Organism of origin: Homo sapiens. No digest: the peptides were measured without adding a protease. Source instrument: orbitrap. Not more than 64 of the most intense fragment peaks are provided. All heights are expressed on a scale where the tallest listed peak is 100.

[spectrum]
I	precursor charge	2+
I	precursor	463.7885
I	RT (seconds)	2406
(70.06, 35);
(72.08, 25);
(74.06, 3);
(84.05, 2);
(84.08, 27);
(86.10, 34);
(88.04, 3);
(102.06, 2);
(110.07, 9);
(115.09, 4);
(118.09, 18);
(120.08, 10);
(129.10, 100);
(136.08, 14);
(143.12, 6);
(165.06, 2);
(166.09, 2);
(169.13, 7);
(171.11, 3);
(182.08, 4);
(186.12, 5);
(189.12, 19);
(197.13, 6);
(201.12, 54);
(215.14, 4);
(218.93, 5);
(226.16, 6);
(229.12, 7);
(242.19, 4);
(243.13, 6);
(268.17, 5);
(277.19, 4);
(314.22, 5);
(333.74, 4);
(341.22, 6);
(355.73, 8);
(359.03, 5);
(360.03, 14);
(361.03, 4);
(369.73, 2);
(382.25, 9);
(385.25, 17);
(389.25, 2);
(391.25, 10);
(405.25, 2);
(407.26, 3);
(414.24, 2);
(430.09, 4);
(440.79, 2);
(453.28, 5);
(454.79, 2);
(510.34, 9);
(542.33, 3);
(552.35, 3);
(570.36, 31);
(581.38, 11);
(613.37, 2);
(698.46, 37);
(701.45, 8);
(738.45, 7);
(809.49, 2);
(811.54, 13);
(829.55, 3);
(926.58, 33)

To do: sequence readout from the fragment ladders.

Given a precursor m/z of 463.7885 and a charge of 2+, the neutral mass equals 925.562 Da.

y series, read from the C-terminus, starting from water plus a proton (19.018):
y1 118.09: +99.07 = V
y2 189.12: +71.03 = A
y4 385.25: +196.13 = a gap that could be P + V
y6 570.36: +185.11 = a gap that could be G + K
y7 698.46: +128.10 = K
y8 811.54: +113.08 = L/I
Whole peptide (MH+) minus the last y ion: 115.03 = D

Series: b; read from: N-terminus; start: a proton (1.007):
b2 229.12: +228.11 = a gap that could be D + L/I, or E + V, or M + P
b4 414.24: +185.12 = a gap that could be G + K
b5 542.33: +128.09 = K
b7 738.45: +196.12 = a gap that could be P + V
b8 809.49: +71.04 = A
The gap from the last b ion to the whole peptide (MH+, less water) is 99.07, which corresponds to V

The complement of y 570.36 lies 57.02 from b 414.24: G

That gives DLKGK[196.12 Da]AV; these steps do not settle the rest. L = Leu or Ile.

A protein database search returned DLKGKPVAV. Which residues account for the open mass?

196.12: PV, 196.121 by calculation
Calculated mass 925.560 Da; observed 925.562 Da.

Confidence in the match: firm
Fragment annotation: 118.09 (y1 +V), 189.12 (y2 +A), 385.25 (y4 +PV), 570.36 (y6 +GK), 698.46 (y7 +K), 811.54 (y8 +L), 229.12 (b2 +DL), 414.24 (b4 +KG), 542.33 (b5 +K), 738.45 (b7 +PV), 369.73 (b7 2+), 809.49 (b8 +A), 405.25 (b8 2+), 171.11 (y2-H2O), 341.22 (y7-NH3 2+), 88.04 (a1), 201.12 (a2), 169.13 (PV-CO internal), 186.12 (KG internal), 197.13 (PV internal), 226.16 (KP internal), 242.19 (LK internal), 268.17 (PVA internal), 314.22 (KGK internal), 382.25 (GKPV internal), 70.06 (Imm-P), 72.08 (Imm-V), 84.08 (Imm-K-NH3), 86.10 (Imm-L/I)